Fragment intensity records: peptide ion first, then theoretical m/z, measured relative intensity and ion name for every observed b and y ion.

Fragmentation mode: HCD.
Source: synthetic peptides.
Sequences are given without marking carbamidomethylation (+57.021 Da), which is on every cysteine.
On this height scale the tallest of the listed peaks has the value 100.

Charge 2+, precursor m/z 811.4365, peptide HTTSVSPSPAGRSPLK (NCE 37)
239.11, 89 b2
357.25, 9 y3
427.19, 11 b4
526.26, 9 b5
613.29, 11 b6
738.38, 12 b15++
825.49, 27 y8
912.53, 10 y9
1009.58, 100 y10
1096.61, 89 y11
1195.68, 19 y12
1282.71, 26 y13
1383.76, 65 y14
1484.81, 24 y15

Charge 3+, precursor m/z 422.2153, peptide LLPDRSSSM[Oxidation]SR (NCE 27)
175.12, 1 y1
227.18, 7 b2
262.15, 1 y2
409.19, 1 y3
413.70, 5 y7++
471.21, 3 y8++
496.22, 1 y4
519.74, 100 y9++
576.28, 3 y10++
583.25, 1 y5
670.28, 1 y6

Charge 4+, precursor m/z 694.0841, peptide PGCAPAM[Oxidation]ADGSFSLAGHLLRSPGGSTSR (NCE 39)
155.08, 62 b2
175.12, 100 y1
315.11, 67 b3
386.15, 58 b4
423.23, 11 y12+++
509.28, 16 y10++
554.24, 38 b6
564.27, 15 y6
565.82, 26 y11++
634.35, 15 y12++
661.33, 22 y7
662.86, 66 y13++
698.38, 73 y14++
737.35, 11 b22+++
748.36, 24 y8
754.92, 43 y15++
798.43, 70 y16++
871.97, 36 y17++
915.48, 14 y18++
944.00, 49 y19++
1001.51, 34 y20++
1037.03, 23 y21++

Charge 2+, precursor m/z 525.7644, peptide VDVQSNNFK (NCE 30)
147.11, 49 y1
215.10, 61 b2
294.18, 8 y2
314.17, 18 b3
369.18, 14 y6++
408.22, 8 y3
418.72, 20 y7++
522.27, 13 y4
609.30, 100 y5
737.36, 69 y6
836.43, 57 y7
951.45, 43 y8

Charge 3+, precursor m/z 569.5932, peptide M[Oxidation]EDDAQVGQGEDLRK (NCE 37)
147.11, 11 y1
277.09, 11 b2
303.21, 7 y2
359.20, 6 y6++
416.30, 67 y3
451.74, 19 y8++
507.14, 15 b4
531.32, 24 y4
578.18, 16 b5
600.82, 8 y11++
660.37, 8 y5
706.23, 21 b6
715.85, 5 y13++
717.39, 80 y6
845.45, 24 y7
902.47, 100 y8
1001.54, 30 y9

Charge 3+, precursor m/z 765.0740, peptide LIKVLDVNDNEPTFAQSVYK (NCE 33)
147.11, 40 y1
227.18, 27 b2
310.18, 32 y2
355.27, 8 b3
409.24, 6 y3
454.34, 24 b4
496.28, 30 y4
505.80, 7 b9++
520.77, 47 y9++
567.42, 16 b5
624.34, 24 y5
627.34, 8 b11++
682.45, 16 b6
695.37, 43 y6
781.52, 11 b7
842.44, 46 y7
943.49, 37 y8
1010.59, 14 b9
1040.54, 100 y9
1253.67, 8 b11

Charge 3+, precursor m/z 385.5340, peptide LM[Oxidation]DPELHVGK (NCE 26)
147.11, 12 y1
204.13, 13 y2
220.63, 9 y4++
261.13, 10 b2
277.18, 16 y5++
303.20, 15 y3
341.70, 2 y6++
376.15, 17 b3
390.22, 100 y7++
440.26, 15 y4
447.74, 39 y8++
476.23, 2 b8++
521.26, 27 y9++
553.35, 13 y5
602.25, 4 b5
682.39, 10 y6
779.44, 29 y7

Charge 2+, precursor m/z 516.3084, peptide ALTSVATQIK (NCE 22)
147.11, 23 y1
185.13, 68 b2
260.20, 8 y2
286.18, 24 b3
373.21, 5 b4
388.26, 4 y3
424.25, 53 y8++
472.28, 11 b5
480.79, 6 y9++
489.30, 22 y4
543.31, 7 b6
560.34, 67 y5
659.41, 29 y6
746.44, 45 y7
772.42, 3 b8
847.49, 100 y8
885.50, 3 b9

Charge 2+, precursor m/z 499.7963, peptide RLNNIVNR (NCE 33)
175.12, 100 y1
270.19, 4 b2
289.16, 10 y2
306.18, 6 b5++
384.24, 10 b3
388.23, 11 y3
498.28, 62 b4
501.31, 7 y4
611.36, 54 b5
615.36, 16 y5
710.43, 53 b6
729.40, 47 y6
824.47, 59 b7
842.48, 76 y7

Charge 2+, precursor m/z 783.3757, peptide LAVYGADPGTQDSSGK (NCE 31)
147.11, 2 y1
185.13, 48 b2
204.13, 3 y2
284.20, 29 b3
291.17, 3 y3
378.20, 7 y4
438.71, 6 y9++
447.26, 2 b4
493.23, 7 y5
496.22, 2 y10++
504.28, 1 b5
560.25, 1 y12++
575.32, 2 b6
621.28, 5 y6
641.78, 7 y13++
690.35, 4 b7
691.32, 2 y14++
722.33, 3 y7
779.35, 6 y8
876.41, 100 y9
991.43, 15 y10
1062.47, 8 y11
1119.49, 29 y12
1282.55, 18 y13
1381.62, 3 y14

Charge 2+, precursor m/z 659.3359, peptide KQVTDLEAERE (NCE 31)
148.06, 2 y1
257.16, 21 b2
304.16, 13 y2
356.23, 32 b3
433.20, 5 y3
457.28, 6 b4
481.72, 1 y8++
504.24, 27 y4
572.30, 15 b5
585.81, 10 b10++
633.28, 26 y5
685.39, 5 b6
746.37, 38 y6
814.43, 5 b7
861.39, 27 y7
885.47, 2 b8
962.44, 74 y8
1014.51, 2 b9
1061.51, 100 y9
1189.57, 47 y10